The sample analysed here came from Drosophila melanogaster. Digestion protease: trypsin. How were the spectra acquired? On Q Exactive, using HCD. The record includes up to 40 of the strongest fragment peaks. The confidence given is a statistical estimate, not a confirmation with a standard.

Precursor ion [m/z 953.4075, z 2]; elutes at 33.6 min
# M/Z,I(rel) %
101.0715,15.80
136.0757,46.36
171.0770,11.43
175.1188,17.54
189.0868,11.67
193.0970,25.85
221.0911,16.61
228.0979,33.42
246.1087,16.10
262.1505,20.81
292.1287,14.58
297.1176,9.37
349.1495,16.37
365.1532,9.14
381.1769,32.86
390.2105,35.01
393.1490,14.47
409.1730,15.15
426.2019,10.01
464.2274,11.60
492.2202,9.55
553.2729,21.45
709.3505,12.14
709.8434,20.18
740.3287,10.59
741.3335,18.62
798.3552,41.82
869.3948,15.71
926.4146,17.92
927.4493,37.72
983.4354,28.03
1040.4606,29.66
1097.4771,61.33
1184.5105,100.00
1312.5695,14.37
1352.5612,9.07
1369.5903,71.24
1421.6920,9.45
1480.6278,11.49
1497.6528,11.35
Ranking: {"STGYQGQSGGGGAGGMYGASR": "confident"}
Calculated mass: 1904.8071 Da
Intensity explained: 86%
Protein's organism: Drosophila melanogaster
Order taken from the database: S1-T2, G15-M16, G18-A19
Annotated peaks: 175.1188 = y1, 262.1505 = y2, 390.2105 = y4, 553.2729 = y5, 741.3335 = y7, 798.3552 = y8, 869.3948 = y9, 926.4146 = y10, 983.4354 = y11, 492.2202 = y11 2+, 1040.4606 = y12, 1097.4771 = y13, 1184.5105 = y14, 1312.5695 = y15, 1369.5903 = y16, 1497.6528 = y17, 189.0868 = b2, 246.1087 = b3, 409.1730 = b4, 1352.5612 = y16-NH3, 1480.6278 = y17-NH3, 740.3287 = y17-H2O 2+, 171.0770 = b2-H2O, 228.0979 = b3-H2O, 381.1769 = a4, 193.0970 = internal GY-CO, 221.0911 = internal GY, 292.1287 = internal YQ, 349.1495 = internal GYQ, 101.0715 = imm Q, 136.0757 = imm Y